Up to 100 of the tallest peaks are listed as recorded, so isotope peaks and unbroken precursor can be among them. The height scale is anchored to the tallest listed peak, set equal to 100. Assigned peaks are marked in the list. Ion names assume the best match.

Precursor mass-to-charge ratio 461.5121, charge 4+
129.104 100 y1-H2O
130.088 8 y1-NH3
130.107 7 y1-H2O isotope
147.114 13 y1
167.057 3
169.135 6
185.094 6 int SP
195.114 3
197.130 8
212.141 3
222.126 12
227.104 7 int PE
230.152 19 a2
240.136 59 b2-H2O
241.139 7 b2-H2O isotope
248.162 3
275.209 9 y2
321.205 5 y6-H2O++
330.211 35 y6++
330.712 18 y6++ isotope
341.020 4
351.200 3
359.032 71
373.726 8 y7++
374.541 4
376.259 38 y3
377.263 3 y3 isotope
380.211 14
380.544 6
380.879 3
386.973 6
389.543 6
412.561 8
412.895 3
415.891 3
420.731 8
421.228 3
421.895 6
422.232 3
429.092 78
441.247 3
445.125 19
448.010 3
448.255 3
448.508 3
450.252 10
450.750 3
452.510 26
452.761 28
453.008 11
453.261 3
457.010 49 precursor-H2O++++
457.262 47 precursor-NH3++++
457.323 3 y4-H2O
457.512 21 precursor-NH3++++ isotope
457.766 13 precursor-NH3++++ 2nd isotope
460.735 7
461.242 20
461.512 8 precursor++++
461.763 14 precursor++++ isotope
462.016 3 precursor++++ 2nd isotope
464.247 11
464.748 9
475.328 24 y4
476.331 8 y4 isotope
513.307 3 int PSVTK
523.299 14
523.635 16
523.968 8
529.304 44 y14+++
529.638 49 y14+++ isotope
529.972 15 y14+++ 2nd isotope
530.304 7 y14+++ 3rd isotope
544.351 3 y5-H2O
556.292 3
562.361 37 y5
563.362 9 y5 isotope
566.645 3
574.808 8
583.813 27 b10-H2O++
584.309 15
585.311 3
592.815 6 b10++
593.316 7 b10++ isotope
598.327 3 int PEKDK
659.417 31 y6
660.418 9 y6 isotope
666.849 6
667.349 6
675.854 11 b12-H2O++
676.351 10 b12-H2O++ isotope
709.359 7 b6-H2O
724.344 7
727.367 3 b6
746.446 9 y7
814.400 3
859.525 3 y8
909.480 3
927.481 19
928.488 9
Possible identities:
1. EKPEKDKEISPSVTKK | 99%
Molecular formula: C80H139N21O28; Explained intensity: 60%; Bond coverage: 10 of 15; Order not shown by the fragments: E1-K2, P3-D6, K7-E8

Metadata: The sample was prepared from Homo sapiens. The digesting enzyme was trypsin. Fragmentation by HCD.